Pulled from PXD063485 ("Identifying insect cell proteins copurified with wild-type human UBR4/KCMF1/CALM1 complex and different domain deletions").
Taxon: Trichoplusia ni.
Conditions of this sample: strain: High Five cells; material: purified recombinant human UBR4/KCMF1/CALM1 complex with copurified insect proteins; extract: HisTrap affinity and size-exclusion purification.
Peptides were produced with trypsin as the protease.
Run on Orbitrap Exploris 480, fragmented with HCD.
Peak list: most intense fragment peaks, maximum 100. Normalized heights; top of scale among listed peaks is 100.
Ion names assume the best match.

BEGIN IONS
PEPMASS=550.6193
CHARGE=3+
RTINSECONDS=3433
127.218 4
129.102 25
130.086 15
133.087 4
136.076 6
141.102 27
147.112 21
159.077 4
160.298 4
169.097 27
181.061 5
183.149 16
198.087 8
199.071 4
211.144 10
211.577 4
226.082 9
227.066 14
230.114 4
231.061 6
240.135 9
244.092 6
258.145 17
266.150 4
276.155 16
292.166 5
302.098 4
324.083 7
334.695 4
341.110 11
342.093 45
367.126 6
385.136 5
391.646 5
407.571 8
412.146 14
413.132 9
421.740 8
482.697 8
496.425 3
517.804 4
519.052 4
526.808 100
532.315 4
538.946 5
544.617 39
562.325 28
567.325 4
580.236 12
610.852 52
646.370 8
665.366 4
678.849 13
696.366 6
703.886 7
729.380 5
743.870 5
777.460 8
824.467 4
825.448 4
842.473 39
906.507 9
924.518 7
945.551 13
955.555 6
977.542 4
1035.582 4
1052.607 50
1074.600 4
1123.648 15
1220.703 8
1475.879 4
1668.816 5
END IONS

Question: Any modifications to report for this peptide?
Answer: No, none.

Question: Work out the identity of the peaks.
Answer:
129.10 y1-H2O
130.09 y1-NH3
141.10 int. AP-CO
147.11 y1
169.10 int. AP
183.15 int. PL-CO
211.14 int. PL
226.08 b2-H2O
227.07 b2-NH3
231.06 int. DD
240.14 int. APA
244.09 b2
258.15 y2-H2O
266.15 int. PAP
276.16 y2
302.10 int. DDA
341.11 b3-H2O
342.09 b3-NH3
412.15 b4-H2O
413.13 b4-NH3
421.74 y7++
517.80 y9-H2O++
526.81 y9++
544.62 precursor-H2O+++
562.33 y10++
567.33 int. PRIAE
580.24 b6-H2O
610.85 y11++
646.37 y12++
678.85 b13-H2O++
696.37 int. PRIAEE
703.89 y13++
824.47 y7-H2O
825.45 y7-NH3
842.47 y7
955.56 y8
1035.58 y9-NH3
1052.61 y9
1123.65 y10
1220.70 y11

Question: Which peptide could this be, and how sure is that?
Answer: QDDAPAPLPRIAEEK
Confidence in the match: very high, 99%
Next best: none